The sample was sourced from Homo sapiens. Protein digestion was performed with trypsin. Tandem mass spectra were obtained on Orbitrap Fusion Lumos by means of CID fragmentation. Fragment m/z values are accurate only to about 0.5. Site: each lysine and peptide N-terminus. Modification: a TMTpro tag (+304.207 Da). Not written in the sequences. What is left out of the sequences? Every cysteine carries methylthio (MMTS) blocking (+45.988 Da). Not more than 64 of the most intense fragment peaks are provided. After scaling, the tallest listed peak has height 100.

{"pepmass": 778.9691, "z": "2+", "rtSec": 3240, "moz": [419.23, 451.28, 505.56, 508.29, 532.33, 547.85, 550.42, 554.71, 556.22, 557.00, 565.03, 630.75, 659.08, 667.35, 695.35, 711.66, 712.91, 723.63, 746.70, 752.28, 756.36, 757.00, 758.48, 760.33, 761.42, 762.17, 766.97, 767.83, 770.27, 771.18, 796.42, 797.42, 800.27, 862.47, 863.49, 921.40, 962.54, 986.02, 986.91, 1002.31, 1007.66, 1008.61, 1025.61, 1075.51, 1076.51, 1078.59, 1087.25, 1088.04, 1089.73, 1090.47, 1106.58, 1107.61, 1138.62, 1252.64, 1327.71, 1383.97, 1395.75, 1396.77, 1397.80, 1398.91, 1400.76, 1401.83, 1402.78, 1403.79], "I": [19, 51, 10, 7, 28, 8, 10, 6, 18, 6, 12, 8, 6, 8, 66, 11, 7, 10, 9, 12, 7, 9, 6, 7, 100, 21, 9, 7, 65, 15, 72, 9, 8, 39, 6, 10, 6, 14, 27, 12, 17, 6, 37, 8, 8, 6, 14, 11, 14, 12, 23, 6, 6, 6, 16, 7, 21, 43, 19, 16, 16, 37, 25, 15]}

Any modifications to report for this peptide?
No, none.

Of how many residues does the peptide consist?
It contains 8 residues.

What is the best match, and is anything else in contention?
#1 NLYTPNVK | 99%

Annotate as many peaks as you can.
451.28 [y1], 550.42 [y2], 761.42 [y4], 862.47 [y5], 1025.61 [y6], 1138.62 [y7], 419.23 [b1], 532.33 [b2], 695.35 [b3], 796.42 [b4], 1106.58 [b7], 667.35 [a3], 1078.59 [a7], 770.27 [prec-18^2+], 797.42 [b4 13C], 863.49 [y5 13C], 1107.61 [b7 13C]

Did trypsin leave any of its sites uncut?
No site was missed.

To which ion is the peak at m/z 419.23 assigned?
You are looking at b1 at m/z 419.23, which corresponds to the first residue (N), charge 1+.

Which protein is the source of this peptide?
Protein TANC1 (TANC1, Q9C0D5), residues 907 to 914.